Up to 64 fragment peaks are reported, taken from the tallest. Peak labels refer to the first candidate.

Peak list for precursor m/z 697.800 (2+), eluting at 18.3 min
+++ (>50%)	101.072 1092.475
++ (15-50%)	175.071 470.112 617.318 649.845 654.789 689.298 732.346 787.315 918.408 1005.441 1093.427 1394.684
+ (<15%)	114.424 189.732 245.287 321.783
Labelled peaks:
y5 617.318
y6 732.346
y8 918.408
y9 1005.441
y10 1092.475
b2 175.071
immonium Q 101.072
Peptide call: SSQSSADDC[Carbamidomethyl]GRPK, 99%
Modified residues: carbamidomethylation on C9 | Chemical formula: C52H87N19O24S | Monoisotopic mass: 1393.5892 Da | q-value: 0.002 | Order not shown by the fragments: A6-D7, C9-K13

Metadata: The sample derives from Drosophila melanogaster. Experimental condition: strain: w1118; material: sperm from seminal vesicles; time: 7 days old; medium: cornmeal medium. The proteins had been digested by trypsin. Analysis was carried out on Q Exactive.